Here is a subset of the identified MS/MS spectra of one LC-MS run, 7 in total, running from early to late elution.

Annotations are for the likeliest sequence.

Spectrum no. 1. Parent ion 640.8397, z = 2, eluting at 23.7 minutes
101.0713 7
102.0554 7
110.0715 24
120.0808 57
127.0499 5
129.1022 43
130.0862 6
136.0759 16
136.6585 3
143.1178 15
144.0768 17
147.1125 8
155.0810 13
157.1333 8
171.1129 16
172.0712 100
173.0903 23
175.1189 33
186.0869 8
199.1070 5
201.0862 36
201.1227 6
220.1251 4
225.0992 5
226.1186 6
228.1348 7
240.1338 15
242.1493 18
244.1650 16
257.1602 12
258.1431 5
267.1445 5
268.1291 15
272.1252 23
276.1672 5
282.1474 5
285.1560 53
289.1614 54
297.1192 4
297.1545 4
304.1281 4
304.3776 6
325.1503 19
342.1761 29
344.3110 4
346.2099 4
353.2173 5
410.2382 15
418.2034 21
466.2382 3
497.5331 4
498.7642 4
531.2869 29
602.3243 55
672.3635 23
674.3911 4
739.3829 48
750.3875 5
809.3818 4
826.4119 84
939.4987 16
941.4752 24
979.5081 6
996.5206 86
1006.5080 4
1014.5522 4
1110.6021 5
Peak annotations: 172.0712 -> b2, 996.5206 -> y9, 826.4119 -> y7, 602.3243 -> y5, 289.1614 -> y2, 285.1560 -> b3, 739.3829 -> y6, 175.1189 -> y1, 342.1761 -> b4, 531.2869 -> y4, 110.0715 -> imm(H), 418.2034 -> y3, 325.1503 -> b4-NH3, 144.0768 -> a2, 171.1129 -> GL internal, 939.4987 -> y8, 240.1338 -> GLS-H2O internal, 268.1291 -> b3-NH3, 143.1178 -> GL-CO internal, 257.1602 -> a3, 228.1348 -> GLG internal, 102.0554 -> imm(E), 201.1227 -> LS internal, 258.1431 -> GLS internal, 267.1445 -> b3-H2O, 750.3875 -> b8, 225.0992 -> SH internal, 809.3818 -> y7-NH3, 498.7642 -> y9++
Leading candidate: NGLGLSHALENR
Posterior probability: 99%
Competing matches: none found

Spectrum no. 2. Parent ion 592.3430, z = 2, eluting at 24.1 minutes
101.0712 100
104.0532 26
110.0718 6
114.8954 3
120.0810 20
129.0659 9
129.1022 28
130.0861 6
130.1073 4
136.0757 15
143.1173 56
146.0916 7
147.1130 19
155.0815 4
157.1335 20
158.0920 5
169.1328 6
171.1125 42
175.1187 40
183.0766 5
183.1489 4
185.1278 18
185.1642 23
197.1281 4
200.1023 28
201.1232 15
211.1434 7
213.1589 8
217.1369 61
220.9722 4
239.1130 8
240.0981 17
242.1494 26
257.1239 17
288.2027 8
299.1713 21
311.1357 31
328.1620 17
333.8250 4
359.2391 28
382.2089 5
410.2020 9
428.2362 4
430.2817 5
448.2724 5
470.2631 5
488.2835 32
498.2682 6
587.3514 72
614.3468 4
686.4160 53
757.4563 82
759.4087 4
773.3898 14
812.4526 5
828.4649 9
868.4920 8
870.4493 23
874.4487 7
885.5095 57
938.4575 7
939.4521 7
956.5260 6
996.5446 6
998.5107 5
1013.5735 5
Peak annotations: 101.0712 -> imm(Q), 757.4563 -> y7, 587.3514 -> y5, 885.5095 -> y8, 143.1173 -> a2, 686.4160 -> y6, 171.1125 -> b2, 175.1187 -> y1, 488.2835 -> y4, 359.2391 -> y3, 200.1023 -> AQ internal, 299.1713 -> b3, 157.1335 -> AI-CO internal, 185.1278 -> AI internal, 257.1239 -> QQ internal, 328.1620 -> AQQ internal, 410.2020 -> b4-NH3, 868.4920 -> y8-NH3, 288.2027 -> y2, 996.5446 -> y9-NH3, 498.2682 -> b5, 1013.5735 -> y9, 158.0920 -> y1-NH3
Leading candidate: VAQQAVVEAIR
Posterior probability: 99%
Competing matches: none found

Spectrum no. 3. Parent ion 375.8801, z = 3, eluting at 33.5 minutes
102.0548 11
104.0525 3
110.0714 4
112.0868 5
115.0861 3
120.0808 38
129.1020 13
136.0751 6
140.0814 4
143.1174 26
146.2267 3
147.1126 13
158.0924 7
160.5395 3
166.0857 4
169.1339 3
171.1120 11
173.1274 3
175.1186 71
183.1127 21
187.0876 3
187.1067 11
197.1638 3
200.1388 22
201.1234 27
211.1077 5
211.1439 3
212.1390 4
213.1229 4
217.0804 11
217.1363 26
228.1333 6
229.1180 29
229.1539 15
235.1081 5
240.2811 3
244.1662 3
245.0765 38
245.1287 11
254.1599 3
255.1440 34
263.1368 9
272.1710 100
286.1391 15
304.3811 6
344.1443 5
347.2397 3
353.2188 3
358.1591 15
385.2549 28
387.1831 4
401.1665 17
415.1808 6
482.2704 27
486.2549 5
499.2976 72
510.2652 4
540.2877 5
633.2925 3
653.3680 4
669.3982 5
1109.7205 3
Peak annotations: 272.1710 -> y2, 499.2976 -> y4, 175.1186 -> y1, 245.0765 -> DE internal, 255.1440 -> y2-NH3, 229.1180 -> b2, 385.2549 -> y3, 201.1234 -> a2, 482.2704 -> y4-NH3, 143.1174 -> GI-CO internal, 200.1388 -> IN-CO internal, 401.1665 -> DEVG internal, 286.1391 -> EVG internal, 358.1591 -> b3, 171.1120 -> GI internal, 217.0804 -> DE-CO internal, 102.0548 -> imm(E), 158.0924 -> y1-NH3, 228.1333 -> IN internal, 344.1443 -> DEV internal, 112.0868 -> imm(R-NH3), 211.1077 -> b2-H2O, 669.3982 -> y6, 254.1599 -> y2-H2O, 211.1439 -> LP internal
Leading candidate: LDEVGINLPR
Posterior probability: 99%
Competing matches: none found

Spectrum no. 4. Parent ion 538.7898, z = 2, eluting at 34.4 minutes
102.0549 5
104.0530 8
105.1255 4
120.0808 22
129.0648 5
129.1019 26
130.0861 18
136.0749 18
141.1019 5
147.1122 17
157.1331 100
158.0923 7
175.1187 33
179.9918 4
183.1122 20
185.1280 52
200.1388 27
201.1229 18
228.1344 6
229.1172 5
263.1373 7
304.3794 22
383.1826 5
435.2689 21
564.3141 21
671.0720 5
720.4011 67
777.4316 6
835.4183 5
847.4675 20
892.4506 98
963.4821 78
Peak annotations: 157.1331 -> a2, 892.4506 -> y8, 963.4821 -> y9, 720.4011 -> y6, 185.1280 -> b2, 175.1187 -> y1, 120.0808 -> imm(F), 564.3141 -> y4, 435.2689 -> y3, 201.1229 -> VE-CO internal, 158.0923 -> y1-NH3, 229.1172 -> VE internal, 129.0648 -> AG internal, 102.0549 -> imm(E), 835.4183 -> y7
Leading candidate: IAGDGVELFR
Posterior probability: 99%
Competing matches: none found

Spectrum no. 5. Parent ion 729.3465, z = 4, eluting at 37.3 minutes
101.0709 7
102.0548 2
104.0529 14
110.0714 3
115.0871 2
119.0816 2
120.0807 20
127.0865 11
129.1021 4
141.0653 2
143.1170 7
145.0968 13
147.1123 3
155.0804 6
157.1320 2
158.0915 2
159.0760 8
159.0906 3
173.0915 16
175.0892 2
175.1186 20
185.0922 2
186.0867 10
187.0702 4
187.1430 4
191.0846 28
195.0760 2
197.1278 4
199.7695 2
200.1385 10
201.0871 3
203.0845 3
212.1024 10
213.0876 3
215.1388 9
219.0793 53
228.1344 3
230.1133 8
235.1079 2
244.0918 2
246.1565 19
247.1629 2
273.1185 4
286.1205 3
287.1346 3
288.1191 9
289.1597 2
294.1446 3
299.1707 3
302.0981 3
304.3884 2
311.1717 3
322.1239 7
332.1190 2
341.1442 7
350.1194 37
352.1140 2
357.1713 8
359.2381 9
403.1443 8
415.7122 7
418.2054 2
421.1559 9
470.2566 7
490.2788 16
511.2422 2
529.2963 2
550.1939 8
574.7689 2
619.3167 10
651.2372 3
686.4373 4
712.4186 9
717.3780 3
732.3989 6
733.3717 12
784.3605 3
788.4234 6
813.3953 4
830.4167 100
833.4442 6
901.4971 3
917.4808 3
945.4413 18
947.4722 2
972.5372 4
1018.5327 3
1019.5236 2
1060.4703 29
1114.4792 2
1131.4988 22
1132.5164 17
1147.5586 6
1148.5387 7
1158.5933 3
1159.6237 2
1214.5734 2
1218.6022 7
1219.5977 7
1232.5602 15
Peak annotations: 830.4167 -> y7, 219.0793 -> b2, 1060.4703 -> y9, 191.0846 -> a2, 1131.4988 -> y10, 120.0807 -> imm(F), 175.1186 -> y1, 246.1565 -> y2, 945.4413 -> y8, 1132.5164 -> b11-H2O, 490.2788 -> y4, 173.0915 -> TA internal, 1232.5602 -> y11, 104.0529 -> imm(M), 145.0968 -> TA-CO internal, 733.3717 -> y6, 619.3167 -> y5, 212.1024 -> PN internal, 200.1385 -> NI-CO internal, 186.0867 -> GQ internal, 359.2381 -> y3, 288.1191 -> ETG internal, 215.1388 -> IT internal, 403.1443 -> TADD internal, 159.0760 -> TG internal, 341.1442 -> PNE internal, 415.7122 -> y7++, 101.0709 -> imm(Q), 155.0804 -> b2-CH4SO, 187.0702 -> AD internal, 273.1185 -> SAN internal, 813.3953 -> y7-NH3, 197.1278 -> IT-H2O internal, 187.1430 -> IT-CO internal, 228.1344 -> NI internal, 302.0981 -> ADD internal, 201.0871 -> AE internal, 299.1707 -> ANI internal, 213.0876 -> DP internal, 287.1346 -> TGQ internal, 141.0653 -> TG-H2O internal, 1114.4792 -> y10-NH3, 235.1079 -> FS internal, 158.0915 -> y1-NH3, 185.0922 -> DP-CO internal, 102.0548 -> imm(E), 244.0918 -> NE internal
Leading candidate: M[Oxidation]AM[Oxidation]AETGQGKLFSANITADDPNEMIAR
Posterior probability: 90%
Competing matches: none found

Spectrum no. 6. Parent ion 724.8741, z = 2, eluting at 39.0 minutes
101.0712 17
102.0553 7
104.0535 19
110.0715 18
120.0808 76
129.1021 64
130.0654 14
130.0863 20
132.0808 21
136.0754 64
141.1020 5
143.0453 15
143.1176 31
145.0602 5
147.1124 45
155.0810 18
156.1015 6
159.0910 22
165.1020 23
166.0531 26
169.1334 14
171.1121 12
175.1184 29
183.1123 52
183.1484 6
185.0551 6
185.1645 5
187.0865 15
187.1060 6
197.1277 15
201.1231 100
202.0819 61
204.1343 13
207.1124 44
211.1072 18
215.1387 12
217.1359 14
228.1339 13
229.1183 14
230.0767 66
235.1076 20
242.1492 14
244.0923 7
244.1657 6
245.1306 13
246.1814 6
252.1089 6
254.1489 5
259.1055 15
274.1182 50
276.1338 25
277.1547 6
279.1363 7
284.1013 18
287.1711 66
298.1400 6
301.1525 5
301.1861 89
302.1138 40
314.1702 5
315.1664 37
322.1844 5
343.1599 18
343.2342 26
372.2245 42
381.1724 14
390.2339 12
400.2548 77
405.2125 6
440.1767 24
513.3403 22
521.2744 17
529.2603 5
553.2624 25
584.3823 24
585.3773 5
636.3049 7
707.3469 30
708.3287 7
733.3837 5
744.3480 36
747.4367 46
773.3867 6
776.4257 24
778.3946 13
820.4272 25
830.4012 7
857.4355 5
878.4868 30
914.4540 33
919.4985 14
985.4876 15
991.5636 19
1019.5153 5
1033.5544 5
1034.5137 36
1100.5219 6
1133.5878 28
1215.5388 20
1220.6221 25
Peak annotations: 201.1231 -> a2, 400.2548 -> y4, 129.1021 -> y1-H2O, 136.0754 -> imm(Y), 747.4367 -> y7, 147.1124 -> y1, 878.4868 -> y8, 343.2342 -> y3, 553.2624 -> b5-H2O, 1220.6221 -> y11, 440.1767 -> b4-H2O, 584.3823 -> y6, 513.3403 -> y5, 130.0863 -> y1-NH3, 104.0535 -> imm(M), 991.5636 -> y9, 211.1072 -> b2-H2O, 343.1599 -> DNL internal, 229.1183 -> b2, 242.1492 -> AIG internal, 102.0553 -> a1, 246.1814 -> y2, 405.2125 -> YAIG internal, 254.1489 -> GPV internal
Leading candidate: EVDNLMYAIGPVK
Posterior probability: 99%
Competing matches: none found

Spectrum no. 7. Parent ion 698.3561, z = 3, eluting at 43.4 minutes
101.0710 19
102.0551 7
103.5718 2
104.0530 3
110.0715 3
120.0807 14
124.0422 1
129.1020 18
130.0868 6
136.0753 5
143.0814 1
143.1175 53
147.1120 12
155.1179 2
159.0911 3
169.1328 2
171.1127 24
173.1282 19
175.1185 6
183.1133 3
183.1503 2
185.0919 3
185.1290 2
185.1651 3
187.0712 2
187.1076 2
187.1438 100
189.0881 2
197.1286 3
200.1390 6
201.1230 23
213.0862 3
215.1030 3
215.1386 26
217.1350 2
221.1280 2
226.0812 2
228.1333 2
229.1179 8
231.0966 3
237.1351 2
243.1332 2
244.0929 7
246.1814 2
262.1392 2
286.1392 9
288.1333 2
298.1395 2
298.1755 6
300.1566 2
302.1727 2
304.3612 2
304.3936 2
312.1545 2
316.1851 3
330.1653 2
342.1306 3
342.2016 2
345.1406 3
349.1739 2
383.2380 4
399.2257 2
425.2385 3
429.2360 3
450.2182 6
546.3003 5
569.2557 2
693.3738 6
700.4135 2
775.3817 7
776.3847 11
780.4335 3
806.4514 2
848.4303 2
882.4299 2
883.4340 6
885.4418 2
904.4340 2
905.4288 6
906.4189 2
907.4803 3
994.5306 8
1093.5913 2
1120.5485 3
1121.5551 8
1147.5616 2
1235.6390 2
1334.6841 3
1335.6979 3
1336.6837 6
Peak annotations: 143.1175 -> a2, 171.1127 -> b2, 101.0710 -> imm(Q), 129.1020 -> y1-H2O, 120.0807 -> imm(F), 147.1120 -> y1, 994.5306 -> y8, 102.0551 -> imm(E), 1336.6837 -> y11, 693.3738 -> y5, 130.0868 -> y1-NH3, 136.0753 -> imm(Y), 546.3003 -> y4, 383.2380 -> y3, 110.0715 -> imm(H), 345.1406 -> TEN internal, 1093.5913 -> y9, 300.1566 -> b3, 330.1653 -> VET internal, 312.1545 -> VET-H2O internal, 806.4514 -> y6, 246.1814 -> y2
Leading candidate: AVETENIDQVSTLFYHVK
Posterior probability: 99%
Competing matches: none found

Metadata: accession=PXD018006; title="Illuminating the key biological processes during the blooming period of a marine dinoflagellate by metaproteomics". Sample organism: Prorocentrum donghaiense. Experimental condition: material: cells (field phytoplankton); setting: coastal sea, dinoflagellate bloom area; extract: tryptic peptides, high-pH reversed-phase fraction. Proteins were subjected to digestion with trypsin. The spectra come from Q Exactive HF, and fragmentation was by HCD.